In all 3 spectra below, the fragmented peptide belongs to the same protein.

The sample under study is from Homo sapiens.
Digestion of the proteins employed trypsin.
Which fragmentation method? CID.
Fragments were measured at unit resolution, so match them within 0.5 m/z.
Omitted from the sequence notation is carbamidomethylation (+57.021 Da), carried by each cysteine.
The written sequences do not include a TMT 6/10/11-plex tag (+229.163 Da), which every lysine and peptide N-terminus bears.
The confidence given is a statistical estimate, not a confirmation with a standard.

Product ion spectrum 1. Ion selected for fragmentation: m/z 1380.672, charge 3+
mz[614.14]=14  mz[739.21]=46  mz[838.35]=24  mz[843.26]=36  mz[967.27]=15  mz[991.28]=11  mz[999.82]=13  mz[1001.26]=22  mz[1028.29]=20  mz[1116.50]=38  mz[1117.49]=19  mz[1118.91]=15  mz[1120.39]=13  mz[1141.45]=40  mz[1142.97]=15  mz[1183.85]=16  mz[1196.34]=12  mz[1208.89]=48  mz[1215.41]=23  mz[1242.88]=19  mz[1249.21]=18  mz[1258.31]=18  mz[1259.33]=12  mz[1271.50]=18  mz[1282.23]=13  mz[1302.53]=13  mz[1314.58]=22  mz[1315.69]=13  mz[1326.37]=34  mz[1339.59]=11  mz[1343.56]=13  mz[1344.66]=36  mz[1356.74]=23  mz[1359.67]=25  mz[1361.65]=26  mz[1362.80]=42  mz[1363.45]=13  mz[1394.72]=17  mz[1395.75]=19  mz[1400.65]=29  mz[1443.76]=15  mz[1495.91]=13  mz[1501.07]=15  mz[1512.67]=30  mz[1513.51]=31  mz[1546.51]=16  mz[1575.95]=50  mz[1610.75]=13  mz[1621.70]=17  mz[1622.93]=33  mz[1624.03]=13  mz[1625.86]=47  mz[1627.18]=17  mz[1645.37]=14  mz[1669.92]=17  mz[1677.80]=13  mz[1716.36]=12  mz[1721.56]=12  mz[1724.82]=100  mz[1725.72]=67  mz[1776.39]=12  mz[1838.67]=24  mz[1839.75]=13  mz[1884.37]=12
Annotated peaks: 1724.82 (b13+); 1725.72 (b13+ isotope); 1208.89 (y19++); 1625.86 (b12+); 739.21 (y4+); 1141.45 (b7+); 1116.50 (y7+); 1513.51 (y11+); 1512.67 (b25++ or b11+); 1400.65 (y10+); 1361.65 (b22-H2O++); 838.35 (y5+); 1838.67 (b14+); 1215.41 (y8+); 1001.26 (y6+); 1314.58 (y21++ or b21++); 1028.29 (b6+); 1117.49 (y7+ isotope); 1258.31 (y20++); 1249.21 (y20-H2O++ or b20++); 1621.70 (y27++); 1118.91 (b18-H2O++); 1839.75 (b14+ isotope); 1343.56 (y9+)
Top hit: DFYDEEINEGALVNTSDLNEELGQVDYVFTDK [99%]

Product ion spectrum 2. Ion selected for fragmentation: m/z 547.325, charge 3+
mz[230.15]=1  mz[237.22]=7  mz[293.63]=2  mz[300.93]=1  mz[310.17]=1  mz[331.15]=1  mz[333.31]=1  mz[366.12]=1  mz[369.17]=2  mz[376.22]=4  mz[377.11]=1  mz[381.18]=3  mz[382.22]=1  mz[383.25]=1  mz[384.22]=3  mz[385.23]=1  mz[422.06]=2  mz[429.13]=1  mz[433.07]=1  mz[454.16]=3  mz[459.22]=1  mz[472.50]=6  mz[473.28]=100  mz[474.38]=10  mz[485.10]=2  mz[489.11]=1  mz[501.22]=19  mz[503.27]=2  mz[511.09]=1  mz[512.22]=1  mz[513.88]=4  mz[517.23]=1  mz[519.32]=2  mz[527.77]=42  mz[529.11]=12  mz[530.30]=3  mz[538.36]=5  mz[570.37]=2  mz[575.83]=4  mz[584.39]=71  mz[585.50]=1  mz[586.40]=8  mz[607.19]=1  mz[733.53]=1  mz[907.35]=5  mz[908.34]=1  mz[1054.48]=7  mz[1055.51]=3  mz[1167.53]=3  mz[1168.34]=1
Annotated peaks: 473.28 (y2+); 584.39 (b7++); 527.77 (b6++); 474.38 (y2+ isotope); 586.40 (y3+); 237.22 (y2++); 1054.48 (b6+); 907.35 (b5+); 376.22 (y1+); 1055.51 (b6+ isotope); 454.16 (b5++); 1167.53 (b7+); 293.63 (y3++); 377.11 (y1+ isotope); 1168.34 (b7+ isotope); 908.34 (b5+ isotope)
Top hit: YTLWNFLPK [99%]

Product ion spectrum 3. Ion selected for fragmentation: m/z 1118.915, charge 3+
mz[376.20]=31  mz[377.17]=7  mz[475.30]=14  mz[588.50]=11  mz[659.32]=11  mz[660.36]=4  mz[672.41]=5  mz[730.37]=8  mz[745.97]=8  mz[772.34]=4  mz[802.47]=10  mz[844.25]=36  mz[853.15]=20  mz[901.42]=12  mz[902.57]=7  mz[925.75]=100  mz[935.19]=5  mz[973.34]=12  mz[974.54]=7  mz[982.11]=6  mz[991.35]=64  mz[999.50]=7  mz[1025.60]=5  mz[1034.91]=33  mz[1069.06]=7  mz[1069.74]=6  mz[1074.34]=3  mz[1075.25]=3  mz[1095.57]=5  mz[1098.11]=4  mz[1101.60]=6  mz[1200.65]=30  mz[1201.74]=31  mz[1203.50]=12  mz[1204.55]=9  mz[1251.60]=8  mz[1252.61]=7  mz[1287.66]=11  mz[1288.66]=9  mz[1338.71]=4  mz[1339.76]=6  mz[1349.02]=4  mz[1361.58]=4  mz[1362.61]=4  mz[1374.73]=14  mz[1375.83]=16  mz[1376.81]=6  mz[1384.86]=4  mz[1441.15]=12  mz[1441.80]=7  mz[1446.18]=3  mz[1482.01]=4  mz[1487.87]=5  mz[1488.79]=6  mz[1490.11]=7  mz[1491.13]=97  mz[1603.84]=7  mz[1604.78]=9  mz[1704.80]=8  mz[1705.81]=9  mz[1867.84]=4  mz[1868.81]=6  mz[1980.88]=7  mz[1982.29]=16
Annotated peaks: 925.75 (b16-H2O++); 991.35 (b17++); 1034.91 (b18++); 376.20 (y1+); 1200.65 (y9+); 853.15 (b15++); 1374.73 (y11+); 475.30 (y2+); 1203.50 (b10+); 973.34 (b8+); 1441.15 (b26++); 901.42 (y6+); 659.32 (y4+); 588.50 (y3+); 1287.66 (y10+); 802.47 (b14++); 1705.81 (b15+ isotope); 1288.66 (y10+ isotope); 1604.78 (b14+ isotope); 1204.55 (b10+ isotope); 730.37 (b5+); 1704.80 (b15+); 1069.06 (b19-H2O++); 999.50 (y7-NH3+); 1490.11 (b27++); 377.17 (y1+ isotope); 1603.84 (b14+); 902.57 (y6+ isotope); 1980.88 (b17+); 1339.76 (b24-H2O++); 982.11 (b17-H2O++); 1095.57 (y8-H2O+); 1487.87 (y12+); 1025.60 (b18-H2O++); 1867.84 (b16+); 1349.02 (b24++); 660.36 (y4+ isotope); 772.34 (y5+); 1361.58 (b12+); 1074.34 (b9+)
Top hit: TNDAVDGATESAELTYISSSPDEIALVK [99%]

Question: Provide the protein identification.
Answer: Phospholipid-transporting ATPase IG (ATP11C, Q8NB49).

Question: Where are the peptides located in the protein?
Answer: YTLWNFLPK (53-61), DFYDEEINEGALVNTSDLNEELGQVDYVFTDK (382-413), TNDAVDGATESAELTYISSSPDEIALVK (479-506).

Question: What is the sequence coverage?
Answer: Residue count: 69 covered of 1132 total (6%).